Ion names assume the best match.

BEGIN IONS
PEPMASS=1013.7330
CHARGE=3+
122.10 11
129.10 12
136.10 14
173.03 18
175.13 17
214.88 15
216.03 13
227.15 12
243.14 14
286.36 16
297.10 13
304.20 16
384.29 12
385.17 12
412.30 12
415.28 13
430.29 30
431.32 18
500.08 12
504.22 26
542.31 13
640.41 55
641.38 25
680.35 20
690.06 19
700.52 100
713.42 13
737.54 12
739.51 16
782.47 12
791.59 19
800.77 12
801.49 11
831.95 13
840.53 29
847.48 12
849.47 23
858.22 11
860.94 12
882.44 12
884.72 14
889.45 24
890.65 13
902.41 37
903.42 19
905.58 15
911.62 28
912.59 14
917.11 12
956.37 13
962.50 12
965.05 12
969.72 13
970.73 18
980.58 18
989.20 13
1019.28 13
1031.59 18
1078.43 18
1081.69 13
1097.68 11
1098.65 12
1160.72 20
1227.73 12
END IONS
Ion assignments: none made
Potential peptides: unknown
Measured neutral mass: 3038.177 Da

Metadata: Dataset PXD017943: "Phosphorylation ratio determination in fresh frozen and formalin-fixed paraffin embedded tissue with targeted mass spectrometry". Sample origin: Homo sapiens. The sample: material: formalin-fixed paraffin-embedded brain tissue; clinical group: glioblastoma multiforme. The instrument was Orbitrap Fusion Lumos. Fragment masses are of low resolution, good to about 0.5 m/z.